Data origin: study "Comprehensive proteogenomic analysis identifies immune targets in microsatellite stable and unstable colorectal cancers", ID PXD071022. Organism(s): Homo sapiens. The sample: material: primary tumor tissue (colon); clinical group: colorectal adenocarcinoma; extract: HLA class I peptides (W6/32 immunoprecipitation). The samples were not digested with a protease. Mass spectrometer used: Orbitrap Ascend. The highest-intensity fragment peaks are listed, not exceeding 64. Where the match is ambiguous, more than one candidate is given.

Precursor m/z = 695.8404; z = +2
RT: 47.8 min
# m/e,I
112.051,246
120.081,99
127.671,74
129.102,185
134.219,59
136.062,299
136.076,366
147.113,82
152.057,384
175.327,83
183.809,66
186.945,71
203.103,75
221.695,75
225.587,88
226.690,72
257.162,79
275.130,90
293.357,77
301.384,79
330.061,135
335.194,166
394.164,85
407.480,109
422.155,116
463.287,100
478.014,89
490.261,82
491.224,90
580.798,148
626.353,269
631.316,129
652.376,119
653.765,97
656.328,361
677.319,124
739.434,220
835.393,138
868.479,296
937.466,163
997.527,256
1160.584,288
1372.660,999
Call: ETYEEIYKSTK
P(correct): 99%
Elemental formula: C62H95N13O23; Calculated mass: 1389.6664 Da; Error: -0.1 ppm; Share of listed intensity explained: 40%; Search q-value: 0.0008; Taxon: Homo sapiens
Peak identities: 129.102 [y1-H2O] | 136.076 [imm(Y)] | 147.113 [y1] | 203.103 [a2] | 335.194 [y3] | 394.164 [b3] | 422.155 [int(YEE)] | 463.287 [y4] | 490.261 [y8-H2O++] | 580.798 [y9++] | 626.353 [y5] | 631.316 [y10++] | 739.434 [y6] | 868.479 [y7] | 997.527 [y8] | 1160.584 [y9]